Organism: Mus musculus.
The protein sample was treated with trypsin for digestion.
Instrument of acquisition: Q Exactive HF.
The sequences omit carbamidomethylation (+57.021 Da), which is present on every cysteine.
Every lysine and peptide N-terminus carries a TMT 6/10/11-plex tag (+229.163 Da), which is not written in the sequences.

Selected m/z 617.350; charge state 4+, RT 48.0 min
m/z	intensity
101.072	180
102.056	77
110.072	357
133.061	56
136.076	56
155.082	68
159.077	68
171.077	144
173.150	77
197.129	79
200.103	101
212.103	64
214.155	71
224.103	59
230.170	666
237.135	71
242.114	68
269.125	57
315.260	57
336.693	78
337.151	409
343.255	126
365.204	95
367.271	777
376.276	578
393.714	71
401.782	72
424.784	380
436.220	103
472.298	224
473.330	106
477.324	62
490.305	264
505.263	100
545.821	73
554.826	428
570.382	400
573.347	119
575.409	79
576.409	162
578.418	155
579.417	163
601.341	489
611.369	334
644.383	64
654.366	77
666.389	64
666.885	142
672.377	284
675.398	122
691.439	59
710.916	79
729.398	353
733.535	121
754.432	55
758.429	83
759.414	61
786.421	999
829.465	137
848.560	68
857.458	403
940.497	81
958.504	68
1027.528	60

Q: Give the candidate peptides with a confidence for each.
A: LEEAGGATSAQVEM(ox)NKK
ID confidence: 90%

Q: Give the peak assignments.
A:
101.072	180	immonium Q
102.056	77	immonium E
110.072	357	none
133.061	56	none
136.076	56	none
155.082	68	none
159.077	68	SA internal
171.077	144	none
173.150	77	none
197.129	79	none
200.103	101	AQ internal
212.103	64	none
214.155	71	none
224.103	59	none
230.170	666	cleaved tag
237.135	71	none
242.114	68	none
269.125	57	none
315.260	57	a1
336.693	78	none
337.151	409	none
343.255	126	b1
365.204	95	none
367.271	777	y2(2+)
376.276	578	y1
393.714	71	none
401.782	72	none
424.784	380	none
436.220	103	none
472.298	224	b2
473.330	106	none
477.324	62	none
490.305	264	none
505.263	100	none
545.821	73	none
554.826	428	none
570.382	400	none
573.347	119	a3
575.409	79	none
576.409	162	none
578.418	155	none
579.417	163	none
601.341	489	b3
611.369	334	none
644.383	64	a4
654.366	77	b4-H2O
666.389	64	none
666.885	142	y7-H2O(2+)
672.377	284	b4
675.398	122	none
691.439	59	none
710.916	79	none
729.398	353	b5
733.535	121	y2
754.432	55	none
758.429	83	a6
759.414	61	none
786.421	999	b6
829.465	137	a7
848.560	68	none
857.458	403	b7
940.497	81	b8-H2O
958.504	68	b8
1027.528	60	b9-H2O

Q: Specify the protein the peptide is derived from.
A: Myosin-8 (Myh8, P13542), residues 1153 to 1169.

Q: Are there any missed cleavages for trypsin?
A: The number of missed sites is 1: after K16.

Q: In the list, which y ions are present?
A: y1 and y2.

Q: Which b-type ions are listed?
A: b1, b2, b3, b4, b5, b6, b7 and b8.